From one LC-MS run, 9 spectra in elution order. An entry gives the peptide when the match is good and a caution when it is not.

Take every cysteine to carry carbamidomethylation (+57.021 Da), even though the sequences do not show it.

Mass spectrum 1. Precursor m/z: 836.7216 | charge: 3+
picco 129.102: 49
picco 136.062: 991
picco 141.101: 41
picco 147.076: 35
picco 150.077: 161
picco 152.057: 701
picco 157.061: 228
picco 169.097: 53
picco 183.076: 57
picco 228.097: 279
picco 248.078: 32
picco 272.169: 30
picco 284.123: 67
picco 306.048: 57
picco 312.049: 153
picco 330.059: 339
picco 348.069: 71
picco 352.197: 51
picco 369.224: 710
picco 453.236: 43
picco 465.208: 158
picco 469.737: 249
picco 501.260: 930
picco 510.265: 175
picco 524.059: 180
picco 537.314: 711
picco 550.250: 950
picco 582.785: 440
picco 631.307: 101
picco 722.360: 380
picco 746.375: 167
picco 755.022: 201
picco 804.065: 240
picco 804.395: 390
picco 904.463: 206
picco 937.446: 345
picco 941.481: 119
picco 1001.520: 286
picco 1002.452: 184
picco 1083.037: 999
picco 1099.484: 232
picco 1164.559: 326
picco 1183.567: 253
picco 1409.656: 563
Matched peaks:
- 272.169: y(2)
- 369.224: y(3)
- 537.314: y(5)
- 1002.452: y(10)
- 1099.484: y(11)
- 550.250: y(11)^2
- 804.395: y(16)^2
- 755.022: y(22)^3
- 1183.567: b(12)
- 1409.656: b(14)
- 352.197: y(3)-NH3
- 904.463: y(10)-H3PO4
- 1001.520: y(11)-H3PO4
- 501.260: y(11)-H3PO4^2
- 941.481: y(19)-H3PO4^2
- 1083.037: y(22)-H3PO4^2
- 157.061: b(2)-H2O
- 228.097: b(3)-H2O
- 937.446: b(20)-H3PO4^2
- 147.076: a(2)
- 804.065: prec-H3PO4^3
- 141.101: internal AP-CO
- 169.097: internal AP
- 284.123: internal PAD
ID: SSAPADSERGPKPEPPGSGS(+79.97)PAPPR (more likely than not, 75%); else SSAPADSERGPKPEPPGS(+79.97)GSPAPPR (less likely, 15%)
Organism: Homo sapiens

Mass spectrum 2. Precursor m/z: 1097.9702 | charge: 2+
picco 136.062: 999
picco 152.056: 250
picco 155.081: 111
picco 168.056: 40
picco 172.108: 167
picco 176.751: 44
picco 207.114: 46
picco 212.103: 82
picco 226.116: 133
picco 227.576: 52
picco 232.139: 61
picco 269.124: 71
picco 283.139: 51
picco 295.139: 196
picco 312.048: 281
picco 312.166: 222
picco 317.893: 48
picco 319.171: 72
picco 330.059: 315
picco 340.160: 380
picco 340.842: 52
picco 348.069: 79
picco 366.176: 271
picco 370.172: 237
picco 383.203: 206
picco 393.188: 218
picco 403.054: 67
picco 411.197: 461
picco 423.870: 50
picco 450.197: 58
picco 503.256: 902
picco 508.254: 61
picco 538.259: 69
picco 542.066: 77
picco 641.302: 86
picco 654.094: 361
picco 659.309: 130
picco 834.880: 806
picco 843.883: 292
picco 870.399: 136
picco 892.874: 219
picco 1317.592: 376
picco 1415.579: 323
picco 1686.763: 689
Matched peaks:
- 232.139: y(2)
- 319.171: y(3)
- 503.256: y(5)
- 1415.579: y(15)
- 892.874: y(20)^2
- 212.103: b(3)
- 269.124: b(4)
- 340.160: b(5)
- 411.197: b(6)
- 508.254: b(7)
- 659.309: y(7)-H3PO4
- 1317.592: y(15)-H3PO4
- 1686.763: y(20)-H3PO4
- 843.883: y(20)-H3PO4^2
- 393.188: b(6)-H2O
- 312.166: a(5)
- 383.203: a(6)
- 155.081: internal GP
- 226.116: internal PGA
- 283.139: internal GPGA
- 370.172: internal PGGAS
ID: GGPGAAPGGASPASSSSAASS(+79.97)PSSGR (more likely than not, 75%); else GGPGAAPGGASPASSSSAAS(+79.97)SPSSGR (less likely, 10%); else anything else (less likely, 15%)
Organism: Homo sapiens

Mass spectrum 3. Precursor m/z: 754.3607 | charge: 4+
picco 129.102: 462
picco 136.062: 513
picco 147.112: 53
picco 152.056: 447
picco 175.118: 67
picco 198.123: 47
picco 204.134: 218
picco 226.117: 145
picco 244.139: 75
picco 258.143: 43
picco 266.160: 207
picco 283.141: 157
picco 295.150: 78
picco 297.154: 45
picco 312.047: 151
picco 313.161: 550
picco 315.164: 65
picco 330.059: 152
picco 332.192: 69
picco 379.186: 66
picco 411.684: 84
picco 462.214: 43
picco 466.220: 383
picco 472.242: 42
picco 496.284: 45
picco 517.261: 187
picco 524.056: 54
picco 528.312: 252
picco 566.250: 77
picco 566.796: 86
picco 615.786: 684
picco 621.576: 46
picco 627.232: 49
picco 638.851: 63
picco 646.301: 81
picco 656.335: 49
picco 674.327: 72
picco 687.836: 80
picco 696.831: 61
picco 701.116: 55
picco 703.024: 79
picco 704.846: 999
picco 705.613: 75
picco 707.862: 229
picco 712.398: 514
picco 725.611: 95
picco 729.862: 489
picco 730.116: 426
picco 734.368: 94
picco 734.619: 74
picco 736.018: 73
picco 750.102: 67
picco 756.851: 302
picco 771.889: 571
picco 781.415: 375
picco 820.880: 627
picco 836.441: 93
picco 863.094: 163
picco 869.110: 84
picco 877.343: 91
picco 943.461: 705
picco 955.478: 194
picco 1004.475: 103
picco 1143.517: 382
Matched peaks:
- 147.112: y(1)
- 204.134: y(2)
- 332.192: y(3)
- 528.312: y(5)
- 712.398: y(7)
- 687.836: y(13)^2
- 244.139: b(2)
- 411.684: b(7)^2
- 566.250: b(10)^2
- 615.786: b(11)^2
- 462.214: b(13)^3
- 756.851: b(14)^2
- 820.880: b(15)^2
- 646.301: b(18)^3
- 1004.475: b(19)^2
- 129.102: y(1)-H2O
- 315.164: y(3)-NH3
- 781.415: y(8)-H3PO4
- 638.851: y(13)-H3PO4^2
- 313.161: b(3)-H3PO4
- 517.261: b(10)-H3PO4^2
- 566.796: b(11)-H3PO4^2
- 707.862: b(14)-H3PO4^2
- 771.889: b(15)-H3PO4^2
- 955.478: b(19)-H3PO4^2
- 1143.517: b(21)-NH3^2
- 729.862: prec-H3PO4^4
- 750.102: prec-NH3^4
- 198.123: internal QP-CO
- 226.117: internal QP
- 283.141: internal PGQ
- 297.154: internal PQA
- 496.284: internal PQAAK
- 730.116: prec-H3PO4^4+i
ID: RSS(+79.97)PSARPPDVPGQQPQAAKS(+79.97)PSPVQGK (highly likely, 85%); else RS(+79.97)SPSARPPDVPGQQPQAAKS(+79.97)PSPVQGK (less likely, 10%)
PTMs: phosphorylation on S3 and phosphorylation on S21
Explained intensity: 60%
Backbone bonds with an ion: 14 of 27
Organism: Homo sapiens

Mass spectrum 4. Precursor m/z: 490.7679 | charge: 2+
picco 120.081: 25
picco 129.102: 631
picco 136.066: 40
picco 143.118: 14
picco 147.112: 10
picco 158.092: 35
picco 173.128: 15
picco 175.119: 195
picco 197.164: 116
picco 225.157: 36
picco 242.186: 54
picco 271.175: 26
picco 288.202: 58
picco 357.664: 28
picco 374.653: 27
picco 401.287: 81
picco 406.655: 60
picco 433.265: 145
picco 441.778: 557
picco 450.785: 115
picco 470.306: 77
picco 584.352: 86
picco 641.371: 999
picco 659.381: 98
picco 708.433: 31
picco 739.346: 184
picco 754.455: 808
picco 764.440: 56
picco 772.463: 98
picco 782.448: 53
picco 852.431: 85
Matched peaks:
- 175.119: y(1)
- 288.202: y(2)
- 401.287: y(3)
- 739.346: y(6)
- 852.431: y(7)
- 242.186: b(2)
- 158.092: y(1)-NH3
- 271.175: y(2)-NH3
- 470.306: y(4)-H3PO4
- 584.352: y(5)-H3PO4
- 641.371: y(6)-H3PO4
- 754.455: y(7)-H3PO4
- 225.157: b(2)-NH3
- 708.433: b(7)-H3PO4
- 441.778: prec-H3PO4^2
ID: KLGNS(+79.97)LLR (almost certain, 99%)
PTMs: phosphorylation on S5
Explained intensity: 68%
Backbone bonds with an ion: 5 of 7
Organism: Homo sapiens

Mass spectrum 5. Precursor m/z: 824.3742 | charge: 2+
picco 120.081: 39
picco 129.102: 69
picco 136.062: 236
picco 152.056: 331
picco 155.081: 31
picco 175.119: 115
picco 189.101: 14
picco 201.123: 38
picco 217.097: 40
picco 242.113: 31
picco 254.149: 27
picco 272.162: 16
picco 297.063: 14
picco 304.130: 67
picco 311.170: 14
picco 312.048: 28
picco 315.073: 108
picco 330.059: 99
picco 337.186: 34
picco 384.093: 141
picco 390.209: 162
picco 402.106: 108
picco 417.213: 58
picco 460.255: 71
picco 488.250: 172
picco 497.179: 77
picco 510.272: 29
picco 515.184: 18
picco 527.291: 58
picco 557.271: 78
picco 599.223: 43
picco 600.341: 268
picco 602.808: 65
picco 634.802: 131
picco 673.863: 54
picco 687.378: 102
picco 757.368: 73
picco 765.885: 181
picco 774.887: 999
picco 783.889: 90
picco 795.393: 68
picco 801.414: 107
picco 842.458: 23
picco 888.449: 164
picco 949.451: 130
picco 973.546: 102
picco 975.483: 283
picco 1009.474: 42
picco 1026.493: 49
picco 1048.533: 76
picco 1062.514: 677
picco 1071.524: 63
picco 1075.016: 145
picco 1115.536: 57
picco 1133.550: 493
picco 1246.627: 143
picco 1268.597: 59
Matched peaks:
- 175.119: y(1)
- 390.209: y(3)
- 600.341: y(5)
- 687.378: y(6)
- 801.414: y(7)
- 888.449: y(8)
- 975.483: y(9)
- 488.250: y(9)^2
- 1062.514: y(10)
- 1133.550: y(11)
- 1246.627: y(12)
- 315.073: b(2)
- 402.106: b(3)
- 515.184: b(4)
- 1115.536: y(11)-H2O
- 217.097: b(2)-H3PO4
- 297.063: b(2)-H2O
- 304.130: b(3)-H3PO4
- 384.093: b(3)-H2O
- 417.213: b(4)-H3PO4
- 497.179: b(4)-H2O
- 201.123: internal SL
- 120.081: immonium F
ID: S(+79.97)FSLASSSNSPISQR (almost certain, 99%)
PTMs: phosphorylation on S1
Explained intensity: 49%
Backbone bonds with an ion: 11 of 14
Organism: Homo sapiens

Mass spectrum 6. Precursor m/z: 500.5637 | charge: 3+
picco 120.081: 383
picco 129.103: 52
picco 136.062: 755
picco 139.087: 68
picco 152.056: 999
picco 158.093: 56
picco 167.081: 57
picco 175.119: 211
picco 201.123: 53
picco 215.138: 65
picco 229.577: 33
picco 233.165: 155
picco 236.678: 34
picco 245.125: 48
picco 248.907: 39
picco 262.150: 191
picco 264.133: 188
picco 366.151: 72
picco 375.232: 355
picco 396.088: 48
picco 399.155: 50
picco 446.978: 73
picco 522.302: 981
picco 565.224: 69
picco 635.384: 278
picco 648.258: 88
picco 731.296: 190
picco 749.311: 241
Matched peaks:
- 175.119: y(1)
- 262.150: y(2)
- 375.232: y(3)
- 522.302: y(4)
- 635.384: y(5)
- 158.093: y(1)-NH3
- 245.125: y(2)-NH3
- 167.081: b(2)-H3PO4
- 264.133: b(3)-H3PO4
- 565.224: b(6)-H3PO4
- 201.123: internal LS
- 215.138: internal TL
- 120.081: immonium F
ID: S(+79.97)PPEGDTTLFLSR (almost certain, 98%)
PTMs: phosphorylation on S1
Explained intensity: 50%
Backbone bonds with an ion: 5 of 12
Organism: Homo sapiens

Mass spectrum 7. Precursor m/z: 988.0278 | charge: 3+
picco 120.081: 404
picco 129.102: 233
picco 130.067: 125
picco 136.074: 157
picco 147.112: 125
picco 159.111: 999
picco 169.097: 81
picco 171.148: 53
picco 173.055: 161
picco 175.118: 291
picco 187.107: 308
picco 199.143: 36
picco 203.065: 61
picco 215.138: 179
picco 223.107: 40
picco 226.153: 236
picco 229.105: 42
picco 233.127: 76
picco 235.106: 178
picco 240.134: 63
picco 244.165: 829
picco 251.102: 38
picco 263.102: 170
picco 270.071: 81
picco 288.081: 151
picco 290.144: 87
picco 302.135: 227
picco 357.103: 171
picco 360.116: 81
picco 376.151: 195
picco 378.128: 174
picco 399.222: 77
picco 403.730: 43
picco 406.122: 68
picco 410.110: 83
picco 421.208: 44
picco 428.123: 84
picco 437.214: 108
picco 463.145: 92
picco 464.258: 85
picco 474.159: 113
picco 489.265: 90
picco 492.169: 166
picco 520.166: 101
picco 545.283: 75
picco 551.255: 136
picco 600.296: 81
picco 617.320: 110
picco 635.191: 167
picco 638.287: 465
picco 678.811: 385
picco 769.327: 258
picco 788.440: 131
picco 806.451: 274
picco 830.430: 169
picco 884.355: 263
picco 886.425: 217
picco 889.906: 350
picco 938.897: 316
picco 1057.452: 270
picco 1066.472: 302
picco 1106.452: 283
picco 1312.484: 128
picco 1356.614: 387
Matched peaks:
- 147.112: y(1)
- 244.165: y(2)
- 173.055: b(2)
- 288.081: b(3)
- 129.102: y(1)-H2O
- 226.153: y(2)-H2O
- 464.258: y(4)-H3PO4
- 788.440: y(7)-H3PO4
- 1106.452: y(18)-H3PO4^2
- 270.071: b(3)-H2O
- 357.103: b(4)-H2O
- 520.166: b(5)-H2O
- 635.191: b(6)-H2O
- 376.151: internal YDP
- 120.081: immonium F
- 136.074: immonium Y
ID: DGDSYDPY(+79.97)DFSDTEEEMPQVHT(+79.97)PK (less likely, 20%); else DGDS(+79.97)YDPYDFS(+79.97)DTEEEMPQVHTPK (less likely, 10%); else DGDSYDPYDFS(+79.97)DTEEEMPQVHT(+79.97)PK (less likely, 10%); else DGDSYDPYDFSDT(+79.97)EEEMPQVHT(+79.97)PK (less likely, 10%); else anything else (about even, 50%)

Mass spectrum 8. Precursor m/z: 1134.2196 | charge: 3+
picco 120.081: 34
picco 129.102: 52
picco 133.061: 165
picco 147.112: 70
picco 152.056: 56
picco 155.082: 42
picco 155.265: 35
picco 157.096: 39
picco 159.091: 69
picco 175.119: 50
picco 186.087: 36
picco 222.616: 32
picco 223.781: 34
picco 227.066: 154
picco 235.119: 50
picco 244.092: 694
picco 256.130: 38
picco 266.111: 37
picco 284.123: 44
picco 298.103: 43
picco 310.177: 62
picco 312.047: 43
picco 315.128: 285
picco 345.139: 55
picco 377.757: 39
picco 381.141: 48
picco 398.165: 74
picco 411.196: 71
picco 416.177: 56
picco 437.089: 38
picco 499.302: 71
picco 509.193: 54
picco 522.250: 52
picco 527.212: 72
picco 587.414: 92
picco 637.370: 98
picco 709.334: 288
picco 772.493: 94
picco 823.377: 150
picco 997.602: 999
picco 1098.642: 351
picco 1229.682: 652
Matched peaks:
- 147.112: y(1)
- 587.414: y(5)
- 772.493: y(7)
- 997.602: y(9)
- 499.302: y(9)^2
- 1098.642: y(10)
- 1229.682: y(11)
- 244.092: b(2)
- 315.128: b(3)
- 416.177: b(4)
- 129.102: y(1)-H2O
- 227.066: b(2)-NH3
- 298.103: b(3)-NH3
- 398.165: b(4)-H2O
- 527.212: b(5)-H2O
- 186.087: internal AN
- 235.119: internal PH
- 345.139: internal TEN
- 411.196: internal PQGQ
- 637.370: internal PQGQLL
ID: DQATENTS(+79.97)PLNTPHTSANLVMTPQGQLLTLK (about even, 40%); else DQATENTSPLNT(+79.97)PHTSANLVMTPQGQLLTLK (less likely, 25%); else DQATENTSPLNTPHTS(+79.97)ANLVMTPQGQLLTLK (less likely, 10%); else DQATENTSPLNTPHT(+79.97)SANLVMTPQGQLLTLK (less likely, 5%); else anything else (less likely, 20%)
Organism: Homo sapiens

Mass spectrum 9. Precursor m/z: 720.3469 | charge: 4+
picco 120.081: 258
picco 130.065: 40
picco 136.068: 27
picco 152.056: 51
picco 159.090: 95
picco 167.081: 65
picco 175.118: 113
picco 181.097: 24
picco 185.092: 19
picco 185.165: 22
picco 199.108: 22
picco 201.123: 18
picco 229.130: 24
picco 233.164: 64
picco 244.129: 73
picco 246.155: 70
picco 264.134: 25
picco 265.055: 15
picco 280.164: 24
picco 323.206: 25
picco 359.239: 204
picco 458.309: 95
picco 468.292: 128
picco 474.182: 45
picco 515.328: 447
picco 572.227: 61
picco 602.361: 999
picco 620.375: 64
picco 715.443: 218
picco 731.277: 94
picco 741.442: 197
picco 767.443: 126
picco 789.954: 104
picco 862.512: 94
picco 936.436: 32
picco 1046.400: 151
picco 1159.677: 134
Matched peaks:
- 175.118: y(1)
- 246.155: y(2)
- 359.239: y(3)
- 458.309: y(4)
- 515.328: y(5)
- 602.361: y(6)
- 715.443: y(7)
- 862.512: y(8)
- 1159.677: y(11)
- 741.442: y(14)^2
- 244.129: b(2)
- 474.182: b(4)
- 731.277: b(6)
- 1046.400: b(8)
- 229.130: y(2)-NH3
- 167.081: internal SP-H2O
- 181.097: internal PT-H2O
- 185.092: internal SP
- 199.108: internal PT
- 201.123: internal TV
- 265.055: internal PS(+79.97)
- 323.206: internal PPK
- 620.375: internal PPKPTV
- 120.081: immonium F
- 159.090: immonium W
ID: DKDDQEWESPS(+79.97)PPKPTVFISGVIAR (about even, 60%); else DKDDQEWES(+79.97)PSPPKPTVFISGVIAR (about even, 40%)
Organism: Homo sapiens

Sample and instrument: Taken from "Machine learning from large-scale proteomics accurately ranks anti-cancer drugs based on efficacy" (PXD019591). Origin (species): Homo sapiens. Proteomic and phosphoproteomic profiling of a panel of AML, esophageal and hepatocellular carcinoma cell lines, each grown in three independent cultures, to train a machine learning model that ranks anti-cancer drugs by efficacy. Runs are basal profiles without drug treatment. For digestion, trypsin was used. Instrument for these spectra: Q Exactive Plus.